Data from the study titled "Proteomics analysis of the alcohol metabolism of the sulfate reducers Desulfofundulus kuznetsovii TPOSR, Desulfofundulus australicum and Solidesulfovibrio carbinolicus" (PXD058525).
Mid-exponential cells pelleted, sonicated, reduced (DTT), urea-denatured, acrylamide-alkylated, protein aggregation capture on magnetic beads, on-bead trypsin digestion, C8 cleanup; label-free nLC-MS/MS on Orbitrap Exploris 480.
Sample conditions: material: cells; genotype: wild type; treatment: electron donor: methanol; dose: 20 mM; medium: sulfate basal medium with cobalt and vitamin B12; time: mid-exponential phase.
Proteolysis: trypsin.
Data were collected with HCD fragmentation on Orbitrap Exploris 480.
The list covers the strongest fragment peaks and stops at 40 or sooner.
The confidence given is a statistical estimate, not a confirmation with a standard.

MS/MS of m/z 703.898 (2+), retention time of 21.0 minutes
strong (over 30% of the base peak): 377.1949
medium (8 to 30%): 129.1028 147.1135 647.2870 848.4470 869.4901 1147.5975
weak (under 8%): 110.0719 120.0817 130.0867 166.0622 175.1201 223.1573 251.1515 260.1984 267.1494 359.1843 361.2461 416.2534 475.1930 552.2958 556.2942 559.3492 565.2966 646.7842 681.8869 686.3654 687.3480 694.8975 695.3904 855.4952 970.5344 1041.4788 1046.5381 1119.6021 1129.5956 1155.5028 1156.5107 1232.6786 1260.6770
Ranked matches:
* FFTRPQAPTTLK (confidence 90%)
Chemical formula: C66H103N17O17
Calculated mass: 1405.7718 Da
Share of listed intensity explained: 36%
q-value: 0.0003
Precursor neutral mass: 1405.781 Da
Residues the ladder does not order: F1-R4, P5-A7, P8-T9
Fragment annotation: 120.0817: immonium F, 129.1028: y1-H2O+, 130.0867: y1-NH3+, 147.1135: y1+, 260.1984: y2+, 267.1494: a2+, 361.2461: y3+, 552.2958: b4+, 559.3492: y5+, 565.2966: b10-H2O++, 694.8975: prec-H2O++, 695.3904: prec-NH3++, 848.4470: b7+, 855.4952: y8+, 1046.5381: b9+, 1119.6021: a10+, 1129.5956: b10-H2O+, 1147.5975: b10+, 1232.6786: a11+, 1260.6770: b11+